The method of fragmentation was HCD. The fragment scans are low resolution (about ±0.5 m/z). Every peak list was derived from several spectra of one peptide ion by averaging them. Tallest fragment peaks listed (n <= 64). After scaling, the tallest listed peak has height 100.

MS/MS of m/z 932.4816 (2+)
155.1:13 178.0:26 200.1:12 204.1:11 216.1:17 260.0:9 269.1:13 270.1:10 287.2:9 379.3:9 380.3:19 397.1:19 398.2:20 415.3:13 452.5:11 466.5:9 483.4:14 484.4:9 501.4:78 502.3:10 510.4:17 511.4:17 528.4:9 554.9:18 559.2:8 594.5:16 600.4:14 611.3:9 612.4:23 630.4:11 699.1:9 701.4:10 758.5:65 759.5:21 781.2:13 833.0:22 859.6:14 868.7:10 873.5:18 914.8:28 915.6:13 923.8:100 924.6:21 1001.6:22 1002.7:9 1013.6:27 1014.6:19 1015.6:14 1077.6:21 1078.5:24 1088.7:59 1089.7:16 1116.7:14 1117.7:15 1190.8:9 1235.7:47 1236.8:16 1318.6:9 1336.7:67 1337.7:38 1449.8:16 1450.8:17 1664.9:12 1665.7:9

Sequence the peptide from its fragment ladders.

The precursor appears at m/z 932.4816 with charge 2+; its neutral mass is 1862.949 Da.

y ladder as read from the C-terminus, with water plus a proton (19.018) as the base:
y 501.4: +482.4 = a gap, left open
y 600.4: +99.0 = V
y 701.4: +101.0 = T
y 758.5: +57.1 = G
y 873.5: +115.0 = D
y 1001.6: +128.1 = K/Q
y 1088.7: +87.1 = S
y 1235.7: +147.0 = F
y 1336.7: +101.0 = T
y 1449.8: +113.1 = L/I
y 1664.9: +215.1 = a gap that may be K/Q + S, or N + T (this step gives no order)
Intact peptide (MH+) less the final y ion: 199.1 = a gap that may be A + K/Q (this step gives no order)

The b ions, taken from the N-terminus, build up from a proton (1.007):
b2 200.1: +199.1 = a gap that may be A + K/Q (this step gives no order)
b3 287.2: +87.1 = S
b4 415.3: +128.1 = K/Q
b5 528.4: +113.1 = L/I

These singly charged ions give only part of the sequence: [gap 199.1]S(K/Q)LTFS(K/Q)DGTV[gap 482.4]. Leu and Ile weigh the same, so both are written L.

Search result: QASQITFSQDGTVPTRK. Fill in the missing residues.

199.1: QA, 199.096 by calculation
482.4: PTRK, 482.297 by calculation
The peptide's calculated mass is 1862.949 Da.

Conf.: firm
Peak labels:
* 200.1 = b2
* 269.1 = b3-H2O
* 287.2 = b3
* 398.2 = b4-NH3
* 415.3 = b4
* 483.4 = y4-H2O
* 501.4 = y4
* 502.3 = y4 M+1
* 510.4 = b5-H2O
* 528.4 = b5
* 600.4 = y5
* 611.3 = b6-H2O
* 612.4 = b6-NH3
* 701.4 = y6
* 758.5 = y7
* 833.0 = y15^2
* 859.6 = b16^2 or y16-H2O^2
* 868.7 = y16^2
* 873.5 = y8
* 923.8 = precursor-H2O^2
* 1001.6 = y9
* 1002.7 = y9 M+1
* 1078.5 = a10
* 1088.7 = y10
* 1089.7 = y10 M+1
* 1235.7 = y11
* 1236.8 = y11 M+1
* 1336.7 = y12
* 1337.7 = y12 M+1
* 1449.8 = y13
* 1450.8 = y13 M+1
* 1664.9 = y15
* 1665.7 = y15 M+1